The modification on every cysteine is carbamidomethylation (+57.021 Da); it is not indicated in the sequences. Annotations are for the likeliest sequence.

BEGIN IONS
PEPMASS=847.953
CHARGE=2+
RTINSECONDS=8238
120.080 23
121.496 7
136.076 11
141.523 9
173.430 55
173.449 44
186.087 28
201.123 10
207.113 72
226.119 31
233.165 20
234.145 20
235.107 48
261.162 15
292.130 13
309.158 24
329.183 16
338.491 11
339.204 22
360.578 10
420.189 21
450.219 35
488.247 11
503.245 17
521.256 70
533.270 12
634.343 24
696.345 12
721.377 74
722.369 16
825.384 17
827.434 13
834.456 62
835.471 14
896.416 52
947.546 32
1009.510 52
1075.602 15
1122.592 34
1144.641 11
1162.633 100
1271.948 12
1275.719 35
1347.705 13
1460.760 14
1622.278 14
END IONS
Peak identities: 1162.63: y11; 721.38: y7; 207.11: a2; 521.26: y5; 834.46: y8; 235.11: b2; 450.22: y4; 1275.72: y12; 947.55: y9; 186.09: internal GQ; 634.34: y6; 120.08: Imm-F; 420.19: b4; 234.15: y2; 503.25: y5-H2O; 329.18: internal QLS; 1075.60: y10; 292.13: b3; 533.27: b5; 201.12: internal LS
Interpretation: SFGQLSQLLSIATDSK (prob. 99%)
Bonds covered: 12 of 15 | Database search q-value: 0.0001 | Protein: Outer dynein arm-docking complex subunit 2 (Odad2, B2RY50) | Neutral mass: 1693.891 Da | Order taken from the database: S1-F2, T13-D14, S15-K16

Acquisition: The biological source of the sample is Mus musculus. Sample details: material: testis lysate; treatment: SLX/SLXL1 antibody immunoprecipitation. Protease for the digest: trypsin. The method of fragmentation was HCD.